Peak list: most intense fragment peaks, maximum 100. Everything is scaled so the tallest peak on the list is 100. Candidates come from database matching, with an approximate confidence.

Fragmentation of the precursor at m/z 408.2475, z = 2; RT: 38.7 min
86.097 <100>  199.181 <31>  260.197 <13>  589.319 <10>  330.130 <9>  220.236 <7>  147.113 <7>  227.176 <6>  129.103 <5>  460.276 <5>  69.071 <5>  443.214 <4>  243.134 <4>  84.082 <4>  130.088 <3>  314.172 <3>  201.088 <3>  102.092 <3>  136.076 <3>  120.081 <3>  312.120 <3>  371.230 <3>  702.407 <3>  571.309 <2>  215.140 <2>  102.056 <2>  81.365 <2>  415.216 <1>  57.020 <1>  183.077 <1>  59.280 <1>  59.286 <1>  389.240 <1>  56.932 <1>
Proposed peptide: LIAEEIK (about even) or LLAEELK (about even)
These differ only by I and L, which have the same mass.
Annotation, assuming the first: 86.097 Imm-L/I | 199.181 a2 | 260.197 y2 | 589.319 y5 | 330.130 int AEE | 147.113 y1 | 227.176 b2 | 129.103 y1-H2O | 443.214 int IAEE | 243.134 int EI | 84.082 Imm-K-NH3 | 130.088 y1-NH3 | 314.172 int IAE | 201.088 int AE | 312.120 int AEE-H2O | 371.230 y3-H2O | 702.407 y6 | 571.309 y5-H2O | 215.140 int EI-CO | 102.056 Imm-E | 183.077 int AE-H2O | 389.240 y3

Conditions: The sample analysed here came from Drosophila melanogaster. The peptides result from digestion with trypsin. MS instrument: Q Exactive HF | fragmentation: HCD.